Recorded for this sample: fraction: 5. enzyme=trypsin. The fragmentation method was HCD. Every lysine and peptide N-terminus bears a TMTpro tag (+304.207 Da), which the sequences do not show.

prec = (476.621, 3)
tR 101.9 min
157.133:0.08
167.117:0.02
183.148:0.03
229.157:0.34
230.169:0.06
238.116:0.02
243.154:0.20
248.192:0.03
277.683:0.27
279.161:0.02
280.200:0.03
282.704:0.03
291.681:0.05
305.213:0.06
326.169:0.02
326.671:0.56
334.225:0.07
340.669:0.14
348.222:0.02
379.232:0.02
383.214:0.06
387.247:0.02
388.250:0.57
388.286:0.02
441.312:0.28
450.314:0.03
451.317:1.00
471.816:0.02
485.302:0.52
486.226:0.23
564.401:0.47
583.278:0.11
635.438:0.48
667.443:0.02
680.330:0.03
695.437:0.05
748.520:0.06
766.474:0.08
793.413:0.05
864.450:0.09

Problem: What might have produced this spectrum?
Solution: T[Phospho]PPLAIK
Probability: 99%

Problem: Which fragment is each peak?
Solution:
451.317,y1
564.401,y2
282.704,y2++
635.438,y3
748.520,y4
471.816,y6++
486.226,b1
583.278,b2
680.330,b3
793.413,b4
864.450,b5
485.302,b2-H3PO4
695.437,b4-H3PO4
766.474,b5-H3PO4
379.232,internal-PPLA
305.213,whole tag

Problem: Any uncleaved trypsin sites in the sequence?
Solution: Missed cleavages: none.

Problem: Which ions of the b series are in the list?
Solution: b1, b2, b3, b4 and b5.